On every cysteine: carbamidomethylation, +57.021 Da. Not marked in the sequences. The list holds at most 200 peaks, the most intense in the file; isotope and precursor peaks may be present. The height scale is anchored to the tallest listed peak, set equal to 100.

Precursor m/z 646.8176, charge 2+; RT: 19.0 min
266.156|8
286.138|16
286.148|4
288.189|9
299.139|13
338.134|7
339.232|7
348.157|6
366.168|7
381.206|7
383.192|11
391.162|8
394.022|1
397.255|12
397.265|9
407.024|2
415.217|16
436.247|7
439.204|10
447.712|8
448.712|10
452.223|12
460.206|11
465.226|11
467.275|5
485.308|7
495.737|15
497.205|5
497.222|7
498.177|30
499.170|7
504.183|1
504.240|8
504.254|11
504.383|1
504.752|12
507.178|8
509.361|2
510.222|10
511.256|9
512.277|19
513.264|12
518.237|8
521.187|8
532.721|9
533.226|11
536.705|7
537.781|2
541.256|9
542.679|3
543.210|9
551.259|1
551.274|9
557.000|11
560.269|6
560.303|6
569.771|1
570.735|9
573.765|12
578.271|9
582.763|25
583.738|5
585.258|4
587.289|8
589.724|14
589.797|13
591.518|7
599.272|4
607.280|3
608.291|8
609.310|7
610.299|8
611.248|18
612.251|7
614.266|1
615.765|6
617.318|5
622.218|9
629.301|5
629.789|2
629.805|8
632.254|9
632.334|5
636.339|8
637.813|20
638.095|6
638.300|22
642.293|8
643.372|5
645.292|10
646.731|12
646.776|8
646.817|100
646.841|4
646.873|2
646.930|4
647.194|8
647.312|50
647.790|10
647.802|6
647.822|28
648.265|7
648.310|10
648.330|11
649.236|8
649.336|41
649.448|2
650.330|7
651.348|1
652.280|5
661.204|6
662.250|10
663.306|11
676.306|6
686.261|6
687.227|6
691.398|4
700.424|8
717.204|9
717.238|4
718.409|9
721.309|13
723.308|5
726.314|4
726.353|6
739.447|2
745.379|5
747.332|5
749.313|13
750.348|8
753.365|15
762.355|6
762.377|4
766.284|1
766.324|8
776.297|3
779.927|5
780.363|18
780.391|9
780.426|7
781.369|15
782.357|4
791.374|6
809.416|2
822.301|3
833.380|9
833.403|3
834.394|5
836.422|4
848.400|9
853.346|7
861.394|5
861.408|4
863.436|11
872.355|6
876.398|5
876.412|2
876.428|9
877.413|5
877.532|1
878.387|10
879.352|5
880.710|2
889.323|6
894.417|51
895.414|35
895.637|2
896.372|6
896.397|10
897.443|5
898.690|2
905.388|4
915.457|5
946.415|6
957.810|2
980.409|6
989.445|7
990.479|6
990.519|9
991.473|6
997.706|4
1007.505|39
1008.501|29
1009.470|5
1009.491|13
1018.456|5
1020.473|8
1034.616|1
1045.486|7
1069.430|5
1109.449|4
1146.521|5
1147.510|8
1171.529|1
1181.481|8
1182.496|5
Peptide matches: {"DGIINMHDLHK": "very high, 99%"}
Calculated monoisotopic mass: 1291.6343 Da; Mass error: -10.6 ppm; Observed mass: 1291.621 Da
Annotation: parent++ 646.817; y7+ 894.417; y5+ 649.336; y8+ 1007.505; y7+ isotope 895.414; int. NMHD 498.177; y8+ isotope 1008.501; parent-NH3++ 638.300; parent-H2O++ 637.813; y4+ 512.277; b3+ 286.138; y8-NH3++ 495.737; b9+ 1009.491; y8++ isotope 504.752; b10++ 573.765; b5+ 513.264; y3+ 397.255; y8++ 504.254; y7-NH3++ 439.204; b8+ 896.397; b8-H2O+ 878.387; y6+ 780.391; y7++ 447.712; b4-H2O+ 381.206; b9-H2O+ 991.473; y8-NH3+ 990.479; b8-NH3+ 879.352; b10+ 1146.521; y6-H2O+ 762.377; y7-H2O+ 876.412

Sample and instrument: Conditions of this sample: organism: Macaca fascicularis; material: sperm. The peptides result from digestion with trypsin. Recorded on timsTOF Pro.